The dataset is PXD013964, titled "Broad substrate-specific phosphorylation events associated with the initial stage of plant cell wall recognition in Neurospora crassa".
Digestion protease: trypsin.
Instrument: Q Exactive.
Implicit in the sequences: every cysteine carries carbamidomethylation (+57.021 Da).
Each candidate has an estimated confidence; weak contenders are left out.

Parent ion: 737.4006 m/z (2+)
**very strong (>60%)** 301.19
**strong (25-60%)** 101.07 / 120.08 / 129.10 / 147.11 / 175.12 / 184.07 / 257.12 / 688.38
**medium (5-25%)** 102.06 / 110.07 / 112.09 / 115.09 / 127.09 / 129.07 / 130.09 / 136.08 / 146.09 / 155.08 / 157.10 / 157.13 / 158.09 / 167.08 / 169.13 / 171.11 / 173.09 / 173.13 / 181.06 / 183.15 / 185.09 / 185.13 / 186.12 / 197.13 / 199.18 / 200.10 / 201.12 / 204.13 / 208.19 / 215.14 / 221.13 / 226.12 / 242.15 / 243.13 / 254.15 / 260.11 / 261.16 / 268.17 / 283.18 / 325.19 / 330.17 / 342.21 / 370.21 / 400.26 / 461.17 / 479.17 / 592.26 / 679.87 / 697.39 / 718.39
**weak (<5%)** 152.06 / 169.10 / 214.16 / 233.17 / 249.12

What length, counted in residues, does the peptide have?
The peptide is 14 residues long.

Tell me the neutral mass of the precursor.
1472.787 Da. Working: subtract the proton mass 1.00728 from the m/z, then multiply by 2.

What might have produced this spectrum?
GAQLIDFSELVPGK
Probability: 99%

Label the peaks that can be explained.
a2 at 101.07, immonium E at 102.06, immonium F at 120.08, PG-CO internal at 127.09, b2 at 129.07, y1-H2O at 129.10, y1-NH3 at 130.09, y1 at 147.11, PG internal at 155.08, VP-CO internal at 169.13, y2-H2O at 186.12, VP internal at 197.13, AQ internal at 200.10, y2 at 204.13, QL-CO internal at 214.16, EL-CO internal at 215.14, QL internal at 242.15, EL internal at 243.13, VPG internal at 254.15, b3 at 257.12, y3-H2O at 283.18, y3 at 301.19, SEL internal at 330.17, a4 at 342.21, b4 at 370.21, y4 at 400.26

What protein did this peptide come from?
arginine--tRNA ligase (NCU08195, Q7S3P2), residues 442 to 455.

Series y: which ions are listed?
y1, y2, y3 and y4.

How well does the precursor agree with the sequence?
We calculate m/z 737.4010, so the error is -0.6 ppm.

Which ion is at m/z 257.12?
The peak at m/z 257.12 is the ion b3, which here means the first 3 residues (GAQ), charge 1+.